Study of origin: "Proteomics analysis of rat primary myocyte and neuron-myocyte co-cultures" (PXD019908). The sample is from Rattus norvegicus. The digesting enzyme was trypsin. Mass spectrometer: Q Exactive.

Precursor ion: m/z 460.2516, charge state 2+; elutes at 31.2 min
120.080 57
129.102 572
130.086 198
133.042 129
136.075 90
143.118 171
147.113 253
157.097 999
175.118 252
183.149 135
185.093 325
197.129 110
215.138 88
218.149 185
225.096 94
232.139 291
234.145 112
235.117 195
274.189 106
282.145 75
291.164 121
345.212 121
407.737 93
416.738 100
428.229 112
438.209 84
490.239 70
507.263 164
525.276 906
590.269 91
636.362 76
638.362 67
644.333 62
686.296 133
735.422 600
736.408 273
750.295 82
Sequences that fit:
  SPPIPHGSK (prob. 99%)
Mods: none
Chemical formula: C41H66N12O12
Calculated monoisotopic mass: 918.4923 Da
Precursor error: -4.0 ppm
Bond coverage: 8 of 8
From protein: 1,4-alpha-glucan branching enzyme (Gbe1, A0A0G2JTB2)
Species: Rattus norvegicus
Neutral mass: 918.489 Da
Peak annotations: y1 147.113 | y2 234.145 | y3 291.164 | y4 428.229 | y5 525.276 | y6 638.362 | y7 735.422 | y8 2+ 416.738 | b2 185.093 | b3 282.145 | y1-H2O 129.102 | y1-NH3 130.086 | y5-H2O 507.263 | y8-H2O 2+ 407.737 | a2 157.097 | internal-PH 235.117